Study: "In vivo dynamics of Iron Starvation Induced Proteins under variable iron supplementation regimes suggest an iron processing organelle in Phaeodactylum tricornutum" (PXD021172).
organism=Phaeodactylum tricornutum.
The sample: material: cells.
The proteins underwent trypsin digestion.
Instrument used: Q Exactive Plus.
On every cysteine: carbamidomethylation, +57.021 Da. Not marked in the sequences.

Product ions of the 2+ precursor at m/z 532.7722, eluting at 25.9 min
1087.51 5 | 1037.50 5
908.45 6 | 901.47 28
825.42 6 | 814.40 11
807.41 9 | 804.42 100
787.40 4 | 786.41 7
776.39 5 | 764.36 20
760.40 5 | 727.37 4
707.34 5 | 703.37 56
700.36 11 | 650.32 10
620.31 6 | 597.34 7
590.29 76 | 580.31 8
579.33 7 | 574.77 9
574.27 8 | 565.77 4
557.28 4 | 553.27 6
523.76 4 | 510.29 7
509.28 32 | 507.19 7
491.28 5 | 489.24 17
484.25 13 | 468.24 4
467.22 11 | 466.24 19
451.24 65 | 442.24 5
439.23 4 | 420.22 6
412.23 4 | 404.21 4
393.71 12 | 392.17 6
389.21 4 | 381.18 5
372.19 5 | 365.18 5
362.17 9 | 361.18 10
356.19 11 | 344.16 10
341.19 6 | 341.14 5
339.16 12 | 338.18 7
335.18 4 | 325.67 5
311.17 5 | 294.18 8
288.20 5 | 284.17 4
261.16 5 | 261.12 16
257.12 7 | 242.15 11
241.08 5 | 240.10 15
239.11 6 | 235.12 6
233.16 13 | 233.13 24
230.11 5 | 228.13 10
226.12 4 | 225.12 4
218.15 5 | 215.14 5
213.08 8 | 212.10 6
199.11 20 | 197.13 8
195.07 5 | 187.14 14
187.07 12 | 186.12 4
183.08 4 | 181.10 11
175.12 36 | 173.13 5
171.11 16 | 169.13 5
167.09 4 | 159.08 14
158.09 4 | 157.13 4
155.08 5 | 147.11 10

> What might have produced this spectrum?
YPTITQADR
Match confidence: 99%

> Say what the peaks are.
158.09 -> y1-NH3+ | 159.08 -> internal AD-CO | 171.11 -> internal PT-CO | 175.12 -> y1+ | 181.10 -> internal PT-H2O | 187.07 -> internal AD | 187.14 -> internal TI-CO | 197.13 -> internal TI-H2O | 199.11 -> internal PT | 212.10 -> internal TQ-H2O | 215.14 -> internal TI | 230.11 -> internal TQ | 233.13 -> a2+ | 261.12 -> b2+ | 344.16 -> b3-H2O+ | 361.18 -> y3+ | 362.17 -> b3+ | 393.71 -> y7-H2O++ | 442.24 -> y8-H2O++ | 451.24 -> y8++ | 489.24 -> y4+ | 523.76 -> parent-H2O++ | 590.29 -> y5+ | 703.37 -> y6+ | 786.41 -> y7-H2O+ | 787.40 -> y7-NH3+ | 804.42 -> y7+ | 901.47 -> y8+

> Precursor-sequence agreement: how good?
Error in ppm: 0.0 (calculated m/z 532.7722).

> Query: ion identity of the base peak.
m/z 804.42 is due to y7+, that is, the last 7 residues (TITQADR), charge 1+.

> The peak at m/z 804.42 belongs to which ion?
The peak at m/z 804.42 is the ion y7+, which here means the last 7 residues (TITQADR), charge 1+.

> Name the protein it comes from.
Protein YOP1 (PHATRDRAFT_46126, B7G054), residues 19 to 27.